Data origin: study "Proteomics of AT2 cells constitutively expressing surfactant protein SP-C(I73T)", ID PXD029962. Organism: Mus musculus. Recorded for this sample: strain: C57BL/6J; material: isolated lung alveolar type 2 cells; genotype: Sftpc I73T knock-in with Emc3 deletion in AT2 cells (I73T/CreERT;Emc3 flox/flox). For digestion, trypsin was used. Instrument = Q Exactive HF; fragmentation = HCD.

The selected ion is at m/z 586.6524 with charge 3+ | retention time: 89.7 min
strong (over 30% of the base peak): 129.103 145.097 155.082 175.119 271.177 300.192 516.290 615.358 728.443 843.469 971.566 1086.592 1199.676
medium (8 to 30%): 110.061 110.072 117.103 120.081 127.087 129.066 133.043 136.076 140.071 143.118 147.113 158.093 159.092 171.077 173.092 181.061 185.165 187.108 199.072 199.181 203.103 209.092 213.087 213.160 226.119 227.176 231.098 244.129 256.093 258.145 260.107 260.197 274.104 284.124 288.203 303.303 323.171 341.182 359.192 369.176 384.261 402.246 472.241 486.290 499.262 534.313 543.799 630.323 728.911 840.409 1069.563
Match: ATESGILDKDLVNNLR - almost certain, 99%
Modified residues: none; Formula: C74H128N22O27; Theoretical neutral mass: 1756.9319 Da; Share of listed intensity explained: 64%; Protein's organism: Mus musculus; Order not shown by the fragments: A1-T2, S4-I6
Fragment ions: 843.469 is y7; 175.119 is y1; 516.290 is y4; 728.443 is y6; 615.358 is y5; 1086.592 is y9; 145.097 is a2; 971.566 is y8; 155.082 is b2-H2O; 1199.676 is y10; 271.177 is y2-NH3; 173.092 is b2; 203.103 is internal TE-CO; 258.145 is internal SGI; 288.203 is y2; 158.093 is y1-NH3; 244.129 is internal DK; 402.246 is y3; 274.104 is internal ESG; 213.087 is internal TE-H2O; 256.093 is internal ESG-H2O; 486.290 is y8²⁺; 1069.563 is y9-NH3; 185.165 is internal LV-CO; 231.098 is internal TE; 472.241 is internal LDKD; 199.181 is internal IL-CO; 284.124 is b3-H2O; 728.911 is y13²⁺; 213.160 is internal LV; 499.262 is y4-NH3; 543.799 is y9²⁺; 227.176 is internal IL